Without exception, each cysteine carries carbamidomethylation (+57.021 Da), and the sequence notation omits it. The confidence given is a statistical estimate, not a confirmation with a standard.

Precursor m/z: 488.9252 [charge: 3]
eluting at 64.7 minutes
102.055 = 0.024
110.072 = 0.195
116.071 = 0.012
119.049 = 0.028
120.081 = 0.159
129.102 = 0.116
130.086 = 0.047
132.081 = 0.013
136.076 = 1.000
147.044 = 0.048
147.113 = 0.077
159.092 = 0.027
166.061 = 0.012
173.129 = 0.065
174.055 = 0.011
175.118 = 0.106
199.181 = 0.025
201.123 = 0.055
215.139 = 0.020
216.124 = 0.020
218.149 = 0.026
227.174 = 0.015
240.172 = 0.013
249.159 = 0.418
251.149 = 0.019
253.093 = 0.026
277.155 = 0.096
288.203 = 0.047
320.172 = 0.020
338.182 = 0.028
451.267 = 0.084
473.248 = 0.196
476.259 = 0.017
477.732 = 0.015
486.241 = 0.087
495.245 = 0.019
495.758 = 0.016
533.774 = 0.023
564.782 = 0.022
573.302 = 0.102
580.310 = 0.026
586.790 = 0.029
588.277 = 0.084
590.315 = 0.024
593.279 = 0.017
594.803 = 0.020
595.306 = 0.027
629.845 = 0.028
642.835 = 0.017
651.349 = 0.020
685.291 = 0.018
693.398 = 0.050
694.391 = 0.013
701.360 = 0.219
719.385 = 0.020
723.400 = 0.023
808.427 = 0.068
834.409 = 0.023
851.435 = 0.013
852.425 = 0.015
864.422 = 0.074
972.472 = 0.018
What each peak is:
y1 175.118
y2 288.203
y3 451.267
y5 693.398
y6 808.427
y7 2+ 473.248
y9 2+ 573.302
y10 2+ 629.845
y9-NH3 2+ 564.782
b5-H2O 2+ 320.172
int LS-CO 173.129
int LS 201.123
int YI-CO 249.159
int LH 251.149
int HD 253.093
int YI 277.155
int SLH 338.182
imm. H 110.072
imm. Y 136.076
Matches:
- [Carbamyl]-YLSLHDNKYIR	99%
PTMs: carbamylation on the N-terminus; Molecular formula: C66H101N19O19; Calculated monoisotopic mass: 1463.7521 Da; Explained intensity: 63%; Protein's organism: Homo sapiens; Neutral mass: 1463.754 Da; Stretches of unproven order: S3-L4, N7-K8

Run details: Sampled organism(s): Homo sapiens. Conditions of this sample: strain: LoVo. Proteolysis: trypsin. Fragmentation was carried out by HCD.